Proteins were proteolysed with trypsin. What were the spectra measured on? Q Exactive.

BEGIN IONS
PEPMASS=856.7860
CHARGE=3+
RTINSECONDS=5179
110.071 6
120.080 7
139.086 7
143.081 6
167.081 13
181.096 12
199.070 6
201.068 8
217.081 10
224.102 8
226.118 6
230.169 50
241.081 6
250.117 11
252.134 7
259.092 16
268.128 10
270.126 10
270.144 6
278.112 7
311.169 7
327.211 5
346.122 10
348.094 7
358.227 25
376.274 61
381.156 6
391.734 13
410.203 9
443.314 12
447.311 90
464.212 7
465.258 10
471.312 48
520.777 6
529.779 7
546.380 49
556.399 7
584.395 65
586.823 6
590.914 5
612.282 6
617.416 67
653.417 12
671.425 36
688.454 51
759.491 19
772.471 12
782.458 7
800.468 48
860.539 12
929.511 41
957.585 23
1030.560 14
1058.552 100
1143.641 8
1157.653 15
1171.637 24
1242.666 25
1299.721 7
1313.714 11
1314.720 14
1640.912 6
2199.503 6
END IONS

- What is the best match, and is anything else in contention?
  (tmt)-GAILSEEELAAMS(ph)PTAAAVAK(tmt)
Estimated probability: 0.99
Next best: none

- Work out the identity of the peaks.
  143.081 is internal AA | 199.070 is internal SE-H2O | 217.081 is internal SE | 230.169 is cleaved tag | 241.081 is internal EE-H2O | 252.134 is internal PTA-H2O | 259.092 is internal EE | 270.144 is internal PTA | 346.122 is internal SEE | 358.227 is b2 | 376.274 is y1 | 443.314 is a3 | 447.311 is y2 | 471.312 is b3 | 546.380 is y3 | 556.399 is a4 | 584.395 is b4 | 617.416 is y4 | 653.417 is b5-H2O | 671.425 is b5 | 688.454 is y5 | 759.491 is y6 | 772.471 is a6 | 782.458 is b6-H2O | 800.468 is b6 | 860.539 is y7 | 929.511 is b7 | 957.585 is y8 | 1030.560 is a8 | 1058.552 is b8 | 1143.641 is a9 | 1157.653 is y10-H3PO4 | 1171.637 is b9 | 1242.666 is b10 | 1299.721 is y12-H3PO4 | 1313.714 is b11 | 1314.720 is b11 isotope